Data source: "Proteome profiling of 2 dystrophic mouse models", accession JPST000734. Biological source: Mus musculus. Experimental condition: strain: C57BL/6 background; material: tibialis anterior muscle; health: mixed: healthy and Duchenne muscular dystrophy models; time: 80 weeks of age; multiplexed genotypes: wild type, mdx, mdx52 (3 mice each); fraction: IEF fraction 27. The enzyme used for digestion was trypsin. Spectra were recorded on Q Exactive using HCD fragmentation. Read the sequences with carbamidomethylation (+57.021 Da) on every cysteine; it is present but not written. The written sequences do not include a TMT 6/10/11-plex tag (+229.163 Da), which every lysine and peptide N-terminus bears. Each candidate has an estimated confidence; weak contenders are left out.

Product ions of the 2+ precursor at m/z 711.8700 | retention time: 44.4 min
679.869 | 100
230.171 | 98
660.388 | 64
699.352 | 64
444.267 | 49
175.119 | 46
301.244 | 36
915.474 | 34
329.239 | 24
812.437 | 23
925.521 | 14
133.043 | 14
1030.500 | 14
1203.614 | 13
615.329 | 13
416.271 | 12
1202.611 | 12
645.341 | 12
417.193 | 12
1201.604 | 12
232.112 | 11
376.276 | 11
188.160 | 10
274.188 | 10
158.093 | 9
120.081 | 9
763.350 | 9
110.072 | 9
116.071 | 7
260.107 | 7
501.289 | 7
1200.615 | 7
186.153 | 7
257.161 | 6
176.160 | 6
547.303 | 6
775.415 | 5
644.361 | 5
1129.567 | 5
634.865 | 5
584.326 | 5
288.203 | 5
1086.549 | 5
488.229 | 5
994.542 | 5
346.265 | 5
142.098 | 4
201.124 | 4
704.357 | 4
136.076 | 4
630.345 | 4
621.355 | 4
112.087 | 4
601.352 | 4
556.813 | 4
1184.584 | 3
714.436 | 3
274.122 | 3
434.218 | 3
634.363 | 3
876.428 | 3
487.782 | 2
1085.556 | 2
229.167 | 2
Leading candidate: VDGM[Oxidation]DILCVR - 99%
Modifications: oxidation on M4
Molecular formula: C56[13C]4H104N15[15N]O19S2
Precursor mass error: +3.2 ppm
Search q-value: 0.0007
Matched peaks: 112.087 imm(R-NH3) | 133.043 imm(C(cam)) | 158.093 y1-NH3+ | 175.119 y1+ | 230.171 intact tag | 257.161 y2-NH3+ | 274.188 y2+ | 301.244 a1+ | 329.239 b1+ | 416.271 a2+ | 417.193 y3-NH3+ | 434.218 y3+ | 444.267 b2+ | 501.289 b3+ | 547.303 y4+ | 584.326 b4-CH4SO+ | 660.388 y5+ | 679.869 precursor-CH4SO++ | 699.352 b5-CH4SO+ | 763.350 b5+ | 775.415 y6+ | 812.437 b6-CH4SO+ | 876.428 b6+ | 915.474 y8-CH4SO+ | 925.521 b7-CH4SO+ | 1030.500 y9-CH4SO+ | 1085.556 b8-CH4SO+